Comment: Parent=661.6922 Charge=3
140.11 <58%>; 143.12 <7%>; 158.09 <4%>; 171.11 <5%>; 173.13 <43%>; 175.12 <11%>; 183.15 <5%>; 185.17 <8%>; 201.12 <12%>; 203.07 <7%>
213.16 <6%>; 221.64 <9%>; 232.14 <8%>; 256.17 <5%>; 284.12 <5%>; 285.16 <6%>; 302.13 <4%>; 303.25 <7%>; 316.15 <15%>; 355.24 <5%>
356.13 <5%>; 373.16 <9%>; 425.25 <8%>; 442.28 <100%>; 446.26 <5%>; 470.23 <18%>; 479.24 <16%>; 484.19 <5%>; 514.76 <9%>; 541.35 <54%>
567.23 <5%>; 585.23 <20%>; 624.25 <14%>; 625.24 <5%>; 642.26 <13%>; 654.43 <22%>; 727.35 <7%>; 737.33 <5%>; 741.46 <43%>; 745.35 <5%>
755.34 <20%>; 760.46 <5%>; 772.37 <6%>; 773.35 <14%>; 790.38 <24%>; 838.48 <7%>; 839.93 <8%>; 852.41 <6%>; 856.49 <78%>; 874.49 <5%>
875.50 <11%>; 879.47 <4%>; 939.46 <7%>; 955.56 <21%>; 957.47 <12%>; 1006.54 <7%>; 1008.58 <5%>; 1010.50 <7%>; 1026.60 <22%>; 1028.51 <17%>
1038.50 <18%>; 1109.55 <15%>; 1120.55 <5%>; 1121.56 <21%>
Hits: {"EPM(ox)QTGIK(prop)AVDSLVPIGR": "very likely, 90%"}
Modified residues: oxidation on M3 and propionylation on K8
Chemical formula: C86H147N23O28S
Error: +2.1 ppm
Share of listed intensity explained: 73%
Cleavages seen: 10 of 17
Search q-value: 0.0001
Fragment annotation: [(143.12, "int GI-CO"), (158.09, "y1-NH3"), (171.11, "int GI"), (173.13, "int SL-CO"), (175.12, "y1"), (185.17, "int LV-CO"), (201.12, "int SL"), (203.07, "int DS"), (213.16, "int LV"), (221.64, "y4^2"), (232.14, "y2"), (256.17, "int K(prop)A"), (284.12, "int VDS-H2O"), (302.13, "int VDS"), (316.15, "int DSL"), (355.24, "int GIK(prop)"), (356.13, "b3-H2O"), (373.16, "int PM(ox)Q"), (425.25, "y4-NH3"), (442.28, "y4"), (470.23, "b8-H2O^2"), (479.24, "b8^2"), (484.19, "b4-H2O"), (514.76, "b9^2"), (541.35, "y5"), (585.23, "b5-H2O"), (642.26, "b6-H2O"), (654.43, "y6"), (741.46, "y7"), (745.35, "a7"), (755.34, "b7-H2O"), (773.35, "b7"), (838.48, "y8-H2O"), (856.49, "y8"), (939.46, "b8-H2O"), (955.56, "y9"), (957.47, "b8"), (1008.58, "y10-H2O"), (1010.50, "b9-H2O"), (1026.60, "y10"), (1028.51, "b9")]

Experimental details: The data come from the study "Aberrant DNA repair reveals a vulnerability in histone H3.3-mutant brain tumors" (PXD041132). Species of origin: Homo sapiens. Experimental condition: strain: U2OS; material: cells (histone gel bands from total extract). Protease for the digest: trypsin. MS2 spectra: HCD, acquired on Q Exactive HF.